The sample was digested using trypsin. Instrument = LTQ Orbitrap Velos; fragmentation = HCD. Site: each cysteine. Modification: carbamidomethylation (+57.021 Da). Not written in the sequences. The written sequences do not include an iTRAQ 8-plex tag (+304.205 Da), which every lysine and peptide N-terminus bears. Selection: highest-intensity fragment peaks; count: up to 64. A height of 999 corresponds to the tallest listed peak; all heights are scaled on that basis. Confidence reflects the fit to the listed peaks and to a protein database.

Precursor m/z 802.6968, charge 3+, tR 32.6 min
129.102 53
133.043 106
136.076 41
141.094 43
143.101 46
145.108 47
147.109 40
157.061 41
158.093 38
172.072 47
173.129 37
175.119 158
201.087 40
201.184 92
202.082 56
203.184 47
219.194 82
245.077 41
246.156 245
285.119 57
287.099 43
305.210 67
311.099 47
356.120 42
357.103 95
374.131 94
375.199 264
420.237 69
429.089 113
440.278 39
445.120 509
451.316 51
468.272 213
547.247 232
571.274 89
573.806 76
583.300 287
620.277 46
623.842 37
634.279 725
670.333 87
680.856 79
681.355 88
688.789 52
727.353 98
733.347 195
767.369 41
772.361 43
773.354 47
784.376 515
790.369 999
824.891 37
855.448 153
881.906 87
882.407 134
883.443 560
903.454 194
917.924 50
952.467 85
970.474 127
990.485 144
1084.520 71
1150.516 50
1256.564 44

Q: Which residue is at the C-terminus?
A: Arginine (R).

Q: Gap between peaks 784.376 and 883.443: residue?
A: Observed difference: 99.067. Matching residue: valine (V). Residue mass: 99.068.

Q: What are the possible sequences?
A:
1. YDSGGVSNGDCSLGVSGDEAR: 99%

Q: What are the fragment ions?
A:
y1	175.119
y2	246.156
y3	375.199
y5	547.247
y6	634.279
y7	733.347
y8	790.369
y9	903.454
y10	990.485
y11	1150.516
b1	468.272
b2	583.300
b3	670.333
b4	727.353
b5	784.376
b6	883.443
b7	970.474
b8	1084.520
b10	1256.564
y1-NH3	158.093
y8-H2O	772.361
b7-H2O	952.467
a1	440.278
a6	855.448
int(NG)	172.072
int(EA)	201.087
int(SN)	202.082
int(DE)	245.077
int(NGD)	287.099
int(SNGD)	374.131
imm(C(cam))	133.043
imm(Y)	136.076
cleaved tag	305.210

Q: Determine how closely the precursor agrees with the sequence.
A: The deviation from the calculated m/z of 802.6975 is -0.9 ppm.

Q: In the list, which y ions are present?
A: y1, y2, y3, y5, y6, y7, y8, y9, y10 and y11.

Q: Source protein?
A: Phosphoinositide phospholipase C (Plcl2, F1M324, Rattus norvegicus), residues 50 to 70.